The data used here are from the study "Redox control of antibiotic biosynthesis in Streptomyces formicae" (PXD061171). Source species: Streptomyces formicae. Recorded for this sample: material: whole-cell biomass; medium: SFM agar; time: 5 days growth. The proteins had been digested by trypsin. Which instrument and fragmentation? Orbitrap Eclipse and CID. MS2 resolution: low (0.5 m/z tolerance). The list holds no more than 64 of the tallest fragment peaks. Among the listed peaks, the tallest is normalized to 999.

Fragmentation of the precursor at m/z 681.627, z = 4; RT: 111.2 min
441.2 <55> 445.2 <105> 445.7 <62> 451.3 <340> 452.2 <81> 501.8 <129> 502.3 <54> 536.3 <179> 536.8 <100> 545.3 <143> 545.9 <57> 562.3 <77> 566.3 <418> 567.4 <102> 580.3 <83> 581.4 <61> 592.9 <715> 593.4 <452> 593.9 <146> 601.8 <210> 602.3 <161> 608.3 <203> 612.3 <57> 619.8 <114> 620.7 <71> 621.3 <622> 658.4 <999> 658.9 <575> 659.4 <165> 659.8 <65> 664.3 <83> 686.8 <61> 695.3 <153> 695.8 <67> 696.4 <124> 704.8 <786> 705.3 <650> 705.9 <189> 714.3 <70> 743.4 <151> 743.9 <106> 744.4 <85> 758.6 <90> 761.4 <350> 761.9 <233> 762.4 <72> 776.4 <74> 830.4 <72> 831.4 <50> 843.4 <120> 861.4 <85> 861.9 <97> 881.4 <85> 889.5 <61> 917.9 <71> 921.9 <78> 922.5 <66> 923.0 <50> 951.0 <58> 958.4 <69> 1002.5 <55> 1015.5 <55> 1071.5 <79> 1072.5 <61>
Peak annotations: 451.3 -> y1 +K[+304.2071], 566.3 -> y2 +D, 695.3 -> y3 +E, 881.4 -> y5 +GE, 562.3 -> y7^2 +EL, 619.8 -> y8^2 +D, 704.8 -> y10^2 +GI, 761.4 -> y11^2 +L, 861.9 -> y13^2 +SI, 917.9 -> y14^2 +I, 776.4 -> b4, 889.5 -> b5 +I, 1002.5 -> b6 +I, 658.4 -> b9^2 +SIL, 743.4 -> b11^2 +GI, 1071.5 -> b7-18, 452.2 -> y1 M+1, 567.4 -> y2 M+1
Hits: {"[+304.2071]-DLQDIISILGIDELGEEDK[+304.2071]": "99%"}
Mods: a TMTpro tag on the N-terminus and a TMTpro tag on K19 | Calculated mass: 2722.4774 Da | Cleavages seen: 11 of 18 | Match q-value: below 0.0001 | Protein: ATP synthase subunit beta (atpD, A0A291QFM2) | Position in protein: 387-405 | Neutral mass: 2722.479 Da | Stretches of unproven order: D1-D4, S7-I8, G10-I11, E13-L14, G15-E16